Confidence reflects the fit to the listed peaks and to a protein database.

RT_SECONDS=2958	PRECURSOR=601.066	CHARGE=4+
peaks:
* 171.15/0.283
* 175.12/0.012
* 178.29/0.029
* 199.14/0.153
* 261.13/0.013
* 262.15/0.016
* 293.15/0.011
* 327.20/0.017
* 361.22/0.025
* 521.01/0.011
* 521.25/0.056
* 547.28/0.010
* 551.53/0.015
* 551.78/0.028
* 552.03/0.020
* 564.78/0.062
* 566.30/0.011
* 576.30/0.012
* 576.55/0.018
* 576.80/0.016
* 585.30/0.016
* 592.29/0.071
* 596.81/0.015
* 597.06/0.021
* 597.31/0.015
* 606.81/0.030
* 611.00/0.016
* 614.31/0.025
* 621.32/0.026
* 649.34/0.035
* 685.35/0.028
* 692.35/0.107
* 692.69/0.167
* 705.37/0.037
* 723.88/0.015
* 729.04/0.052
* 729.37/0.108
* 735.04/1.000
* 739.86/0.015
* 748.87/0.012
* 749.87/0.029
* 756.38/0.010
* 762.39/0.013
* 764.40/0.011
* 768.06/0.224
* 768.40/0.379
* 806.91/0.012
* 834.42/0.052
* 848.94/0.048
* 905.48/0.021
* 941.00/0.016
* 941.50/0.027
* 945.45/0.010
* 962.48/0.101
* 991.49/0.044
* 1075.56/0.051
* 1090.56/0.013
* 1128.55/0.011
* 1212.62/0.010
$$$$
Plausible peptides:
- VVQEDRFTTIHIQELAC(cam)VSR (0.99)
Elemental formula: C103H169N31O33S
Share of listed intensity explained: 85%
Protein match: DNA-directed RNA polymerase subunit beta (rpoB, P0A8V4)
Position in protein: 822-841
Protein's organism: Escherichia coli
Observed mass: 2400.235 Da
Order not shown by the fragments: R6-F7, T8-I10
Assigned peaks: y1+ = 175.12; y2+ = 262.15; y3+ = 361.22; y4+ = 521.25; y4++ = 261.13; y5+ = 592.29; y6+ = 705.37; y7+ = 834.42; y8+ = 962.48; y9+ = 1075.56; y10+ = 1212.62; y10++ = 606.81; y13++ = 764.40; y15+++ = 611.00; y16+++ = 649.34; y17+++ = 692.35; y18+++ = 735.04; y18++++ = 551.53; y19+++ = 768.06; y19++++ = 576.30; b2+ = 199.14; b3+ = 327.20; b14++ = 848.94; b14+++ = 566.30; b15++ = 905.48; b16++ = 941.00; y8-NH3+ = 945.45; a2+ = 171.15; precursor-NH3++++ = 596.81; y18++++ isotope = 551.78; y18++++ 2nd isotope = 552.03; y19++++ isotope = 576.55; y19++++ 2nd isotope = 576.80; precursor-NH3++++ isotope = 597.06; precursor-NH3++++ 2nd isotope = 597.31; y17+++ isotope = 692.69; y19+++ isotope = 768.40; b16++ isotope = 941.50

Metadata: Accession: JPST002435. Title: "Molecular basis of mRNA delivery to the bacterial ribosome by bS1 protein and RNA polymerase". The sample comes from Escherichia coli. Conditions of this sample: fraction: peptide SEC fraction 8. Digestion enzyme: trypsin. Instrument: Orbitrap Fusion Lumos, HCD.